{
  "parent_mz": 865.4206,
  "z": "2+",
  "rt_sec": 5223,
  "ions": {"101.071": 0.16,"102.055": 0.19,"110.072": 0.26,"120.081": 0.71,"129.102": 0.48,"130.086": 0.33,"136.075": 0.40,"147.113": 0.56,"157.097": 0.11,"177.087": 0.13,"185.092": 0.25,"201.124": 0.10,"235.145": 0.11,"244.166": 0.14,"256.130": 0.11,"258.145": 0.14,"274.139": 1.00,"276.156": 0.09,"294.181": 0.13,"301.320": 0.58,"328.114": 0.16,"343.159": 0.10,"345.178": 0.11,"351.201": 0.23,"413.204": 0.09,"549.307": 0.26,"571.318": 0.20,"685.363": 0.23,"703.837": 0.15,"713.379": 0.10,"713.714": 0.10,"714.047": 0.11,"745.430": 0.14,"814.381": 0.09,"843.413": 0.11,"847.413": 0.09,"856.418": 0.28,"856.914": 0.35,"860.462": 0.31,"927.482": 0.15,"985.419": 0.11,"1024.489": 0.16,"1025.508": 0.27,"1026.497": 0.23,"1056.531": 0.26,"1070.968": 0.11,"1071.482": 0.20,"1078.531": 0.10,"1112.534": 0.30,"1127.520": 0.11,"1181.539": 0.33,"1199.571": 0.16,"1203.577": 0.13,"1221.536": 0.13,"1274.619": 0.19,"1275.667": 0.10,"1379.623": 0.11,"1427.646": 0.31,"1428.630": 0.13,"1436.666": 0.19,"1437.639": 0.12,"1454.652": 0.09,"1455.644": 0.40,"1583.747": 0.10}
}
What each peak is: 120.081 immonium F; 147.113 y1; 129.102 y1-18; 1455.644 y12-17; 856.914 parent-17^2; 130.086 y1-17; 1181.539 b9; 860.462 b7; 856.418 parent-18^2; 549.307 y5; 351.201 y3; 1436.666 b12; 101.071 immonium Q; 745.430 b6; 294.181 y2; 256.130 PTG internal; 1379.623 b11; 985.419 y8; 1078.531 b8; 1583.747 b13; 1454.652 y12-18
First choice: RTIQFVDW[Dioxidation]CPTGFK
Confidence: 90%
Mods: dioxidation on W8
Formula: C79H116N20O22S
Theoretical neutral mass: 1728.8294 Da
Precursor mass error: -1.6 ppm
Explained intensity: 40%
Cleavages seen: 7 of 13
Observed mass: 1728.827 Da
Residues the ladder does not order: R1-V6, P10-T11

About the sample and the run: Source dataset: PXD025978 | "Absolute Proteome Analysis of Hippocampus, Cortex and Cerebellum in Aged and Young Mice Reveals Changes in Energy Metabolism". Source species: Mus musculus. Sample details: strain: C57BL/10J; extract: SDS lysate, MED FASP LysC and trypsin digest. Proteolytic enzyme: trypsin. MS instrument: Q Exactive HF | fragmentation: HCD.